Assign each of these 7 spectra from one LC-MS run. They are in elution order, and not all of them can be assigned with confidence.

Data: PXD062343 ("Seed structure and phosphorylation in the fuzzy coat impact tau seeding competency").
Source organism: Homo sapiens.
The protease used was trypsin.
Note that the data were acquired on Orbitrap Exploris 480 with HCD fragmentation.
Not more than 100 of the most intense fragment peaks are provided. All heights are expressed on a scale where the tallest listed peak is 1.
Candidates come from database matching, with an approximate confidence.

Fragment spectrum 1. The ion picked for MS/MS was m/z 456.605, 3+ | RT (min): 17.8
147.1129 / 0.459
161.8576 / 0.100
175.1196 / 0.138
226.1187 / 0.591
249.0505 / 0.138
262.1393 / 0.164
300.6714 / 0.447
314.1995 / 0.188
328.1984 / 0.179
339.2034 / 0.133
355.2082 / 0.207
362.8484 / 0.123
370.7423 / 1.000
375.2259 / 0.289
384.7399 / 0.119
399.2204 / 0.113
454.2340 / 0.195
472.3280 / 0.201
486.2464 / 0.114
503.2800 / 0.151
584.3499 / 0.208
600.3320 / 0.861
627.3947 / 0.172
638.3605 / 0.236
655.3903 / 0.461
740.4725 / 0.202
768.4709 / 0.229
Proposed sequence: [Carbamidomethyl]-KRIEAIPQIDK, probability 40%; or K[Carbamidomethyl]RIEAIPQIDK, probability 20%; or KRIE[Carbamidomethyl]AIPQIDK, probability 15%
Precursor neutral mass: 1366.793 Da
Ion assignments under the best match: [(147.1129, "y1"), (262.1393, "y2"), (375.2259, "y3"), (503.2800, "y4"), (600.3320, "y5"), (300.6714, "y5^2"), (584.3499, "b4"), (655.3903, "b5"), (328.1984, "b5^2"), (768.4709, "b6"), (384.7399, "b6^2"), (638.3605, "b5-NH3"), (627.3947, "a5"), (740.4725, "a6"), (226.1187, "internal PQ"), (339.2034, "internal IPQ")]

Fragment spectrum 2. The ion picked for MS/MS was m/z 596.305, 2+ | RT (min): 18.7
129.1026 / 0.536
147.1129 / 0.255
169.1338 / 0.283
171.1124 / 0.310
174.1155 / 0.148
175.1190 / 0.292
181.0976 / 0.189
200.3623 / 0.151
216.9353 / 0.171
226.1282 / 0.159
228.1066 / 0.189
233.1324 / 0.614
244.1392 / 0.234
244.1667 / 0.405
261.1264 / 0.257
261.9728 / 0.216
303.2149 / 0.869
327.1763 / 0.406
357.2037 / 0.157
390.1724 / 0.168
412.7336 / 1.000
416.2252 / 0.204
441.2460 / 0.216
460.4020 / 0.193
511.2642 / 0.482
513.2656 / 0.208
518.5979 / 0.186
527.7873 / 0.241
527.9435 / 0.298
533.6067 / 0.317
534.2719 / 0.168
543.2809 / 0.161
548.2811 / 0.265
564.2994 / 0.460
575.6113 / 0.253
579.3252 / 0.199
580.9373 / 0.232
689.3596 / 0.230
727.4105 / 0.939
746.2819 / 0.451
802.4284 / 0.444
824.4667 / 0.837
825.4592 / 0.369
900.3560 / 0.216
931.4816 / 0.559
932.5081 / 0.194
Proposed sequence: M[Oxidation]LELD[Carbamidomethyl]VDKR, probability 40%; or M[Oxidation]LELDVD[Carbamidomethyl]KR, probability 35%
Precursor neutral mass: 1190.595 Da
Ion assignments under the best match: [(175.1190, "y1"), (303.2149, "y2"), (689.3596, "y5"), (802.4284, "y6"), (931.4816, "y7"), (261.1264, "b2"), (390.1724, "b3"), (233.1324, "a2")]

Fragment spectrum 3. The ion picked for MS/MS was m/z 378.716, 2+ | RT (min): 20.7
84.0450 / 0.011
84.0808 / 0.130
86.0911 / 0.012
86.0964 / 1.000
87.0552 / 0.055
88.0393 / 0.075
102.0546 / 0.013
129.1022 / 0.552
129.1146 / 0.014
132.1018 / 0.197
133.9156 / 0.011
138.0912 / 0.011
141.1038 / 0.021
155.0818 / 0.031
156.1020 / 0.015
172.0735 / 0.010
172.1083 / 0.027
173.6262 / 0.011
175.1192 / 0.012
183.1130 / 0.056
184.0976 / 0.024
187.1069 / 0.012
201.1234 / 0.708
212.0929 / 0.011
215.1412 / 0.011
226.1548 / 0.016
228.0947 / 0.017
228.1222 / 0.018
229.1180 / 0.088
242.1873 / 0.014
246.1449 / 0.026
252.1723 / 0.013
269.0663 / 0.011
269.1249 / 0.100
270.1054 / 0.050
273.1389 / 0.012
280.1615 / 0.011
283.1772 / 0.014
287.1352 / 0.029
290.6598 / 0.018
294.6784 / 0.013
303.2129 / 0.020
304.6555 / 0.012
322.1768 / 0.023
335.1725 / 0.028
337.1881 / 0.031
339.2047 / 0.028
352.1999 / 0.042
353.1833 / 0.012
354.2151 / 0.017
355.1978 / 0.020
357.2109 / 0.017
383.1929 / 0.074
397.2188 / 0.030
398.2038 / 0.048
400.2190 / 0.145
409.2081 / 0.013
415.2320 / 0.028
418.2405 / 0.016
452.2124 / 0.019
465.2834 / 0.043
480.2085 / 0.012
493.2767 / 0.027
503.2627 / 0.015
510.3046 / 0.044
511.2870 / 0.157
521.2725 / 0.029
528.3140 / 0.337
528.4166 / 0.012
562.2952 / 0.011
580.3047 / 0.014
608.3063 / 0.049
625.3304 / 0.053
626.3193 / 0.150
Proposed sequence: DLKPGNL, probability 70%
Precursor neutral mass: 755.417 Da
Ion assignments: [(132.1018, "y1"), (246.1449, "y2"), (400.2190, "y4"), (528.3140, "y5"), (229.1180, "b2"), (357.2109, "b3"), (511.2870, "b5"), (625.3304, "b6"), (383.1929, "y4-NH3"), (339.2047, "b3-H2O"), (493.2767, "b5-H2O"), (608.3063, "b6-NH3"), (304.6555, "b6-NH3^2"), (88.0393, "a1"), (201.1234, "a2"), (155.0818, "internal PG"), (172.0735, "internal GN"), (226.1548, "internal KP"), (242.1873, "internal LK"), (269.1249, "internal PGN"), (283.1772, "internal KPG"), (397.2188, "internal KPGN"), (84.0808, "imm(K-NH3)"), (86.0964, "imm(L/I)"), (87.0552, "imm(N)")]

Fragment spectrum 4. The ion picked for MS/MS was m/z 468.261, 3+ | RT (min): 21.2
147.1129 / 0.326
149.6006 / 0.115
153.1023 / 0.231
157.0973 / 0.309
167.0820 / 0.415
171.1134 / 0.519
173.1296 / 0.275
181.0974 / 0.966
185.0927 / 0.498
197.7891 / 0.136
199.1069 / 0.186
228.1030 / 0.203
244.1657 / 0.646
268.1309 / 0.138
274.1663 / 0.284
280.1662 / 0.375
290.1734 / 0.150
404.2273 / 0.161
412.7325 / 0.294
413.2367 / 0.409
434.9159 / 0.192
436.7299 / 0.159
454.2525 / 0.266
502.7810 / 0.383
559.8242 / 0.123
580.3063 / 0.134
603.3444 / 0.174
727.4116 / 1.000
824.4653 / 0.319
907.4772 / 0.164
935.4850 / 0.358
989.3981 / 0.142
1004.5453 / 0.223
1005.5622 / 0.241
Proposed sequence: TPSLPT[Dehydrated]PPTREPK, probability 90%
Modifications: dehydration on T6
Formula: C63H103N17O19
Theoretical neutral mass: 1401.7616 Da
Bond coverage: 7 of 12
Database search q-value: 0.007
Source protein: Microtubule-associated protein tau (MAPT, P10636)
Precursor neutral mass: 1401.761 Da
Ion assignments: [(147.1129, "y1"), (244.1657, "y2"), (727.4116, "y6"), (824.4653, "y7"), (412.7325, "y7^2"), (454.2525, "y8^2"), (1004.5453, "y9"), (502.7810, "y9^2"), (199.1069, "b2"), (580.3063, "b11^2"), (404.2273, "y7-NH3^2"), (181.0974, "b2-H2O"), (268.1309, "b3-H2O"), (171.1134, "a2"), (157.0973, "internal PS-CO"), (167.0820, "internal PS-H2O"), (185.0927, "internal PS")]

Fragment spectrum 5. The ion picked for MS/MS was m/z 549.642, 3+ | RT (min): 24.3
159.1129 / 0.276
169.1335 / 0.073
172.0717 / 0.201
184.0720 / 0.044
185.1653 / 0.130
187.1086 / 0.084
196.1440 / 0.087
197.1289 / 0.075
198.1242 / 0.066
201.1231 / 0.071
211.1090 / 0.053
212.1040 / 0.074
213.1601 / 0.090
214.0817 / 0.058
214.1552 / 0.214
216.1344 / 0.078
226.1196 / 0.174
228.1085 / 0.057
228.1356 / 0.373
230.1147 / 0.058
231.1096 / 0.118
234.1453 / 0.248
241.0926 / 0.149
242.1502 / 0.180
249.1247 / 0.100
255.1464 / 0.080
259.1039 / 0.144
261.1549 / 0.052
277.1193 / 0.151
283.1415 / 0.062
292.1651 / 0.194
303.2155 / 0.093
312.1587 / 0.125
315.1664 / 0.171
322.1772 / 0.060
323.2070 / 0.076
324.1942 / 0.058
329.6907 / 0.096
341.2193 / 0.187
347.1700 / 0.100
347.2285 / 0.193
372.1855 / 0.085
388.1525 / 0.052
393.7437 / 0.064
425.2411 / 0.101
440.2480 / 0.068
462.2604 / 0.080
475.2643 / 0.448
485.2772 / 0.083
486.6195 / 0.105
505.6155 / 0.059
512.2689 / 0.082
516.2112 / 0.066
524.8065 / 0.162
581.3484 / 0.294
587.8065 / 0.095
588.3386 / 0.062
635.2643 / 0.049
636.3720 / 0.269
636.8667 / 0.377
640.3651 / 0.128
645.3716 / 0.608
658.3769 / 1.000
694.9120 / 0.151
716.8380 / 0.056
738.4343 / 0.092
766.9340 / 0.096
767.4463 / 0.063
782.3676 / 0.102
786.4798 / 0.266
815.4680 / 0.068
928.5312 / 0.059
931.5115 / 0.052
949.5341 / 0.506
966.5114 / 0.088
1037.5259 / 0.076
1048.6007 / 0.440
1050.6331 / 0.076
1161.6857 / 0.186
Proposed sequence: GGGSVQIVYKPVDLSK, probability 99%
Modifications: none
Formula: C74H123N19O23
Theoretical neutral mass: 1645.9039 Da
Bond coverage: 12 of 15
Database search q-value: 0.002
Source protein: Microtubule-associated protein tau (MAPT, P10636)
Precursor neutral mass: 1645.904 Da
Ion assignments: [(234.1453, "y2"), (347.2285, "y3"), (462.2604, "y4"), (658.3769, "y6"), (329.6907, "y6^2"), (786.4798, "y7"), (393.7437, "y7^2"), (949.5341, "y8"), (475.2643, "y8^2"), (1048.6007, "y9"), (524.8065, "y9^2"), (1161.6857, "y10"), (581.3484, "y10^2"), (645.3716, "y11^2"), (694.9120, "y12^2"), (738.4343, "y13^2"), (766.9340, "y14^2"), (172.0717, "b3"), (259.1039, "b4"), (216.1344, "y2-H2O"), (640.3651, "y6-H2O"), (931.5115, "y8-H2O"), (636.3720, "y11-H2O^2"), (636.8667, "y11-NH3^2"), (241.0926, "b4-H2O"), (231.1096, "a4"), (159.1129, "internal SV-CO"), (169.1335, "internal PV-CO"), (185.1653, "internal IV-CO"), (187.1086, "internal SV"), (197.1289, "internal PV"), (201.1231, "internal LS"), (213.1601, "internal IV"), (214.1552, "internal QI-CO"), (228.1356, "internal VQ"), (242.1502, "internal QI"), (292.1651, "internal YK"), (315.1664, "internal SVQ"), (341.2193, "internal VQI"), (372.1855, "internal GSVQ"), (425.2411, "internal PVDL"), (440.2480, "internal KPVD"), (512.2689, "internal PVDLS")]

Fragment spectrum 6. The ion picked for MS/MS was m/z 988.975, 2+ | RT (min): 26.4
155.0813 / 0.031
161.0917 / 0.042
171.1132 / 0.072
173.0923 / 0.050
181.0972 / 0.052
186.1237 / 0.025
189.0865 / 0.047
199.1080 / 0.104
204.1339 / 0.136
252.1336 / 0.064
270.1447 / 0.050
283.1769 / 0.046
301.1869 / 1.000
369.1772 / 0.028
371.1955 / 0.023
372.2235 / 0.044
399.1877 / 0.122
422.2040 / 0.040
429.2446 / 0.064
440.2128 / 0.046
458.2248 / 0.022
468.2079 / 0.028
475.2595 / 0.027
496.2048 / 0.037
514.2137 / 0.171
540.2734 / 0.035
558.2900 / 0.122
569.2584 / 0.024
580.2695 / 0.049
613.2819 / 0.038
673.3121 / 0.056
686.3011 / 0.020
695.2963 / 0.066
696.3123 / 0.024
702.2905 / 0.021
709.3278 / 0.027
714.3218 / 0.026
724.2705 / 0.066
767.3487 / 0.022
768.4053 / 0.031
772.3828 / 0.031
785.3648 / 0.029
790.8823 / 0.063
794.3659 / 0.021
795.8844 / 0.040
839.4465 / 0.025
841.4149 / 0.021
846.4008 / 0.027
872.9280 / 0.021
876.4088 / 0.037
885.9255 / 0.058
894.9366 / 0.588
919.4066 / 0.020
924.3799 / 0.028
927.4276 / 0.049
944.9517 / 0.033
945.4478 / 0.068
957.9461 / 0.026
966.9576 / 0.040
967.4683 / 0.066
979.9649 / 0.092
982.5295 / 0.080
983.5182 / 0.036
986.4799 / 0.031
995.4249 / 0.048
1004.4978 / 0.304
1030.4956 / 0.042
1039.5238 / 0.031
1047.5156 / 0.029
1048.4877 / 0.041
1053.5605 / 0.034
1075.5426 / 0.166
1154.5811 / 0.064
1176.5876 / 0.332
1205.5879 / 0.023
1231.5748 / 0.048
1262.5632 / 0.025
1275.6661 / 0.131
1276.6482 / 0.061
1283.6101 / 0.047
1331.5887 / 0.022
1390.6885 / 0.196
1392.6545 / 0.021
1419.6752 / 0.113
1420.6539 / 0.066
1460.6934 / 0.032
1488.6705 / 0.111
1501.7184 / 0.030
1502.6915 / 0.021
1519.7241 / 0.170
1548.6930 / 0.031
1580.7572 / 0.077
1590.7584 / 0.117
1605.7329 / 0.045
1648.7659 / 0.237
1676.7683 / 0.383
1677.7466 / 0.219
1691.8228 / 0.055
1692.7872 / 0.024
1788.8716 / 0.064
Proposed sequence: unidentified
Precursor neutral mass: 1975.935 Da

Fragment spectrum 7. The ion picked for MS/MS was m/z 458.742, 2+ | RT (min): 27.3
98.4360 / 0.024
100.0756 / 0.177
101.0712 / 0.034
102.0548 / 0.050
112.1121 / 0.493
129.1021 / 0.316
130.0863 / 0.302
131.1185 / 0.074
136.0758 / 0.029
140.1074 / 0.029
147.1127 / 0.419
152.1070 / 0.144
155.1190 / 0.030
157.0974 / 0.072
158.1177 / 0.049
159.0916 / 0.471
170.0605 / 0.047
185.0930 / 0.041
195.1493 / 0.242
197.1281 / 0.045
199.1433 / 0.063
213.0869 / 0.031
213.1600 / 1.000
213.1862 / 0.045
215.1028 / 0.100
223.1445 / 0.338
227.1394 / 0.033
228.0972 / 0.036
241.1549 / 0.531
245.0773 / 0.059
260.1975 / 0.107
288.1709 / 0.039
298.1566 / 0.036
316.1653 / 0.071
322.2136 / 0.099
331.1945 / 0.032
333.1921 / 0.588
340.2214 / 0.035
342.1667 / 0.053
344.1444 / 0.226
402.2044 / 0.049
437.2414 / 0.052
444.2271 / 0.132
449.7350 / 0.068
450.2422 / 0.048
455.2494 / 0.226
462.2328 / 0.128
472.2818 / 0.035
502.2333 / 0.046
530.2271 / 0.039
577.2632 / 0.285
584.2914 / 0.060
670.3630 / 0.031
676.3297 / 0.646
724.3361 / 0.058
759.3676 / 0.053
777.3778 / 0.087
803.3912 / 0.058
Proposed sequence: [Delta:H(2)C(2)]-LTVDEWK, probability 90%
Modifications: an acetaldehyde adduct on the N-terminus
Theoretical neutral mass: 915.4702 Da
Bond coverage: 6 of 6
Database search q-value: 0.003
Source protein: Mitogen-activated protein kinase 13 (MAPK13, O15264)
Precursor neutral mass: 915.469 Da
Ion assignments: [(147.1127, "y1"), (333.1921, "y2"), (462.2328, "y3"), (577.2632, "y4"), (676.3297, "y5"), (777.3778, "y6"), (140.1074, "b1"), (241.1549, "b2"), (340.2214, "b3"), (455.2494, "b4"), (584.2914, "b5"), (129.1021, "y1-H2O"), (130.0863, "y1-NH3"), (316.1653, "y2-NH3"), (444.2271, "y3-H2O"), (759.3676, "y6-H2O"), (223.1445, "b2-H2O"), (322.2136, "b3-H2O"), (437.2414, "b4-H2O"), (112.1121, "a1"), (213.1600, "a2"), (449.7350, "precursor-H2O^2"), (215.1028, "internal VD"), (245.0773, "internal DE"), (344.1444, "internal VDE"), (530.2271, "internal VDEW"), (102.0548, "imm(E)"), (159.0916, "imm(W)")]